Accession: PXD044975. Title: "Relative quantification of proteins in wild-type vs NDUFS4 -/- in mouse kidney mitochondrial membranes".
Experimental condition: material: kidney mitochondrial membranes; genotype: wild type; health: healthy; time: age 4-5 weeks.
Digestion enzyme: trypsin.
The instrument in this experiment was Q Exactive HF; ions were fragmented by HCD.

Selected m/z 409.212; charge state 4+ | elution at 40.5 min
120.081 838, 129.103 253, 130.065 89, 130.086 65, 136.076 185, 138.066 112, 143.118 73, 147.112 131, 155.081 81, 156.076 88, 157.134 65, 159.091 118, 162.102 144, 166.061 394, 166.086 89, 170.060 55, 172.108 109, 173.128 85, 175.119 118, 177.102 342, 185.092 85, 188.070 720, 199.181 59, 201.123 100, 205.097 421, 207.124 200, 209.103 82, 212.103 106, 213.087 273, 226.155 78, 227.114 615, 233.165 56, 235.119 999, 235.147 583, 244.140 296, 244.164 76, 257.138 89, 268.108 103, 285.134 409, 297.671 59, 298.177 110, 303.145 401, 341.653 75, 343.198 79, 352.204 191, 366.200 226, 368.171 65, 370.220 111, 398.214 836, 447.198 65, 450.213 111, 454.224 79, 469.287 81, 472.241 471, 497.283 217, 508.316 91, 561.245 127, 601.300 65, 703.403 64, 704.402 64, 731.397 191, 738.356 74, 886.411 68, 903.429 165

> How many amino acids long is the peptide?
14 amino acid residues.

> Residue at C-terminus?
F = phenylalanine.

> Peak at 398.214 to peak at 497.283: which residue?
A residue mass of 99.068, that of valine (V), matches the observed gap of 99.069.

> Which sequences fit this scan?
SRPGVPHPDIQFHF [0.99]

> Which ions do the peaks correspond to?
166.086 -> y1, 303.145 -> y2, 450.213 -> y3, 903.429 -> y7, 244.140 -> b2, 398.214 -> b4, 497.283 -> b5, 297.671 -> b6(2+), 731.397 -> b7, 366.200 -> b7(2+), 472.241 -> b9(2+), 285.134 -> y2-H2O, 561.245 -> y4-NH3, 886.411 -> y7-NH3, 227.114 -> b2-NH3, 370.220 -> a4, 469.287 -> a5, 703.403 -> a7, 447.198 -> internal PHPD, 601.300 -> internal PDIQF, 738.356 -> internal PDIQFH, 120.081 -> imm. F

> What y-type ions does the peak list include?
y1, y2, y3 and y7.